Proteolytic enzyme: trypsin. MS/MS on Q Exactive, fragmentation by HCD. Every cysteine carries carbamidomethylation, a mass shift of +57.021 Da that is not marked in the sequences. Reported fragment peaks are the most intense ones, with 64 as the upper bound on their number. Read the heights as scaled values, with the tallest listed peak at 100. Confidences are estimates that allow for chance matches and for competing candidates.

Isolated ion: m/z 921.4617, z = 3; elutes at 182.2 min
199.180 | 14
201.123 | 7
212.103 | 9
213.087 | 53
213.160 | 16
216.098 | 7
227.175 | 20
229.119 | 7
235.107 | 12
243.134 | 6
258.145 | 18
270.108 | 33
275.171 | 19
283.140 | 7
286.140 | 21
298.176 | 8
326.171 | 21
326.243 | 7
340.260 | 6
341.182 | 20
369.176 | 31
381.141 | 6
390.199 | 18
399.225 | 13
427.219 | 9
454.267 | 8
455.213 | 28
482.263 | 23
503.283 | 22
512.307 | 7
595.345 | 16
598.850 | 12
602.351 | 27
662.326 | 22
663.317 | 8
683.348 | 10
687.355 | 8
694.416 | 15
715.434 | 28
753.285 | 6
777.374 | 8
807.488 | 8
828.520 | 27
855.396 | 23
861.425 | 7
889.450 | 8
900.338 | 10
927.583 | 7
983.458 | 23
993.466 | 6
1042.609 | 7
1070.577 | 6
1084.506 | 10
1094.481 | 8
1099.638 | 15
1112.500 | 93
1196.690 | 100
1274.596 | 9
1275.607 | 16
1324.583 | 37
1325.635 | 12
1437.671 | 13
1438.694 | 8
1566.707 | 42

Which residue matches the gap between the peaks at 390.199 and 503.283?
The match is leucine or isoleucine (L/I): gap 113.084, residue mass 113.084.

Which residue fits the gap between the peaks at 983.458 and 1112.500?
Subtraction gives 129.042, which matches the residue mass of glutamate (E) (129.043).

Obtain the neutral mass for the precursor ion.
The neutral mass is 2761.363 Da, from (m/z − 1.00728) × 3.

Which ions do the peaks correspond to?
275.171 -> y2; 390.199 -> y3; 503.283 -> y4; 602.351 -> y5; 715.434 -> y6; 828.520 -> y7; 927.583 -> y8; 1042.609 -> y9; 1099.638 -> y10; 1196.690 -> y11; 598.850 -> y11++; 213.160 -> b2; 683.348 -> b6; 855.396 -> b8; 983.458 -> b9; 1112.500 -> b10; 1324.583 -> b12; 1437.671 -> b13; 1566.707 -> b14; 258.145 -> y2-NH3; 1094.481 -> b10-H2O; 1084.506 -> a10; 199.180 -> internal II-CO; 201.123 -> internal DL-CO; 213.087 -> internal PD; 227.175 -> internal II; 229.119 -> internal DL; 243.134 -> internal LE; 270.108 -> internal PGD; 326.171 -> internal PDL; 326.243 -> internal VII; 369.176 -> internal PGDV; 455.213 -> internal EPDL; 482.263 -> internal PGDVI; 595.345 -> internal PGDVII

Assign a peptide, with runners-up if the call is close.
1. IVFHGEGDQEPDLEPGDVIIVLDQK - 90%

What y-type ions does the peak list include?
y2, y3, y4, y5, y6, y7, y8, y9, y10 and y11.

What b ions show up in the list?
b2, b6, b8, b9, b10, b12, b13 and b14.

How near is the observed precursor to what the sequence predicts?
Using the theoretical m/z of 921.4676, one obtains an error of -6.4 ppm.

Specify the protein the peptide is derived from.
DnaJ homolog subfamily A member 1 (DNAJA4, A0A674HR20), residues 234 to 258.